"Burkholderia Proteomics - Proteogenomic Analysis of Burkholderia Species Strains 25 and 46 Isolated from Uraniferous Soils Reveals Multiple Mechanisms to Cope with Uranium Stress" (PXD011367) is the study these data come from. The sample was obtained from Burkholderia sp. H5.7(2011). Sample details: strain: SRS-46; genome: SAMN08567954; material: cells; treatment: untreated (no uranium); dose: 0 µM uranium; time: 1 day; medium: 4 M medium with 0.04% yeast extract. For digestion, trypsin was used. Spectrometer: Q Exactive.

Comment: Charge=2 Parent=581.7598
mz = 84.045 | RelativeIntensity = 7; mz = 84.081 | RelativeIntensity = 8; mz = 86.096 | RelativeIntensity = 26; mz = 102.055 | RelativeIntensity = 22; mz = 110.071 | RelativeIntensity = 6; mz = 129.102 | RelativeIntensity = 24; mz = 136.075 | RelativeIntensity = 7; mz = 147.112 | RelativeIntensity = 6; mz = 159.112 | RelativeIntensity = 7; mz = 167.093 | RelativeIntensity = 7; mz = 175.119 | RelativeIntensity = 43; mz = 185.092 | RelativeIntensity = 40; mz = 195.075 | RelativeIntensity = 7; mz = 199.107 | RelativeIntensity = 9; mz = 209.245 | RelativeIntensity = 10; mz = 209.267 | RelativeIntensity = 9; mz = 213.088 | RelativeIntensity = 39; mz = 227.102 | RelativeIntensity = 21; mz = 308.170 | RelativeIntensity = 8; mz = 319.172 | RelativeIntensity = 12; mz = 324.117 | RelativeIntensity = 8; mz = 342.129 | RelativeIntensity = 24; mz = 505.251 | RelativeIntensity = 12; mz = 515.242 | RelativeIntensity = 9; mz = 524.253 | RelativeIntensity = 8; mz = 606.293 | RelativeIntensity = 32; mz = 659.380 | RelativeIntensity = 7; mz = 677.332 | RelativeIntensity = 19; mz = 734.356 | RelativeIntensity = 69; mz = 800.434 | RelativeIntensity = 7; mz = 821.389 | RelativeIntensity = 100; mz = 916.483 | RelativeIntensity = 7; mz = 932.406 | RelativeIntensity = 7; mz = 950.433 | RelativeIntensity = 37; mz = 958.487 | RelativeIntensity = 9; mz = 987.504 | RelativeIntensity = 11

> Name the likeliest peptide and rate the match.
1. DPESGATWSGR [near certain]

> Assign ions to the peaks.
immonium E-H2O	84.045
immonium E	102.055
y1	175.119
a2	185.092
b2-H2O	195.075
PE-CO internal	199.107
b2	213.088
PE internal	227.102
y3	319.172
b3-H2O	324.117
b3	342.129
y4	505.251
y10-H2O²⁺	515.242
y5	606.293
y6	677.332
y7	734.356
y8	821.389
y9	950.433

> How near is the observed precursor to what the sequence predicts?
Theoretical m/z 581.7598; mass error 0.0 ppm.